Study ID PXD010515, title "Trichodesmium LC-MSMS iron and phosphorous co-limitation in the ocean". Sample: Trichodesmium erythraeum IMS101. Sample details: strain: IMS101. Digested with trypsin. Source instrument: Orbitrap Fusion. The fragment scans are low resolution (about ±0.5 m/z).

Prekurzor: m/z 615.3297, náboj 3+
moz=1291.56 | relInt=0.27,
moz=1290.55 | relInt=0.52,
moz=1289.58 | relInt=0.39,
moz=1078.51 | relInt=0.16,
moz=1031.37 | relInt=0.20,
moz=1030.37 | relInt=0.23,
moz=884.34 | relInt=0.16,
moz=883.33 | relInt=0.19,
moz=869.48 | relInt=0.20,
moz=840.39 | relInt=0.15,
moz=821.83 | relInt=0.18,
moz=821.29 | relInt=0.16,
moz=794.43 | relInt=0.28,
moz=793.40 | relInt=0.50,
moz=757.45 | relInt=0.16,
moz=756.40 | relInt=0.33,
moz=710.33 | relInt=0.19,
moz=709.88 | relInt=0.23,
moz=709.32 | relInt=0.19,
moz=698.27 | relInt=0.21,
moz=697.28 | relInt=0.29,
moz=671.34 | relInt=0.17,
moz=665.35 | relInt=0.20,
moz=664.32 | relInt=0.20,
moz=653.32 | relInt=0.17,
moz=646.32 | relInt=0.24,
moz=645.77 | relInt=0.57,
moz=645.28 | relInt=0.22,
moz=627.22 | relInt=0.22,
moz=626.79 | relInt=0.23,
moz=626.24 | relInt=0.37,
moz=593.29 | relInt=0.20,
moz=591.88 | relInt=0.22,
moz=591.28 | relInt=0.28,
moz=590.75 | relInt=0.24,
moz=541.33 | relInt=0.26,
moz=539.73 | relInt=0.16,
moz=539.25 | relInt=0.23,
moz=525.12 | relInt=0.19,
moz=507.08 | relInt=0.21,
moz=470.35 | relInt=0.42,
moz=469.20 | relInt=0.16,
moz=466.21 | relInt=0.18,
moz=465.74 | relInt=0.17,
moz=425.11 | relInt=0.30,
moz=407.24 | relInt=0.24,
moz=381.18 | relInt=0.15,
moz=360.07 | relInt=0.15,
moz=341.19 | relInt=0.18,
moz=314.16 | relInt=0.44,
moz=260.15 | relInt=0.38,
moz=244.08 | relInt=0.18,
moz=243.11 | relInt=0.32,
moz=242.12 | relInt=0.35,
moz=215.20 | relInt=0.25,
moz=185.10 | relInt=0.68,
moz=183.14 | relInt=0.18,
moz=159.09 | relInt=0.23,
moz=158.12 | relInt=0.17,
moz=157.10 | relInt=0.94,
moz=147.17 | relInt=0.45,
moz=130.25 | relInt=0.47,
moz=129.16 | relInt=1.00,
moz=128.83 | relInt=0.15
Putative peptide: ALEIKPDFHEAWFLK
ID confidence: 99%
Calculated mass: 1842.9669 Da
Precursor mass error: +0.2 ppm
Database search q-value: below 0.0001
From protein: Tetratricopeptide TPR_2 (Tery_3996, Q10XK5)
Species: Trichodesmium erythraeum
Precursor neutral mass: 1842.967 Da
Labelled peaks: y1-H2O (129.16) | a2 (157.10) | b2 (185.10) | y10(2+) (645.77) | y6 (793.40) | y1 (147.17) | b3 (314.16) | y10 (1289.58) | y2 (260.15) | b11(2+) (626.24) | y2-H2O (242.12) | y6 13C (794.43) | b10(2+) (591.28) | y5-H2O (646.32) | y3 (407.24) | y8(2+) (539.25) | imm(W) (159.09) | y5 (664.32) | y4 (593.29) | b12-H2O(2+) (710.33) | y11(2+) (709.32) | y7(2+) (466.21) | b14-H2O(2+) (840.39) | y8(3+) (360.07)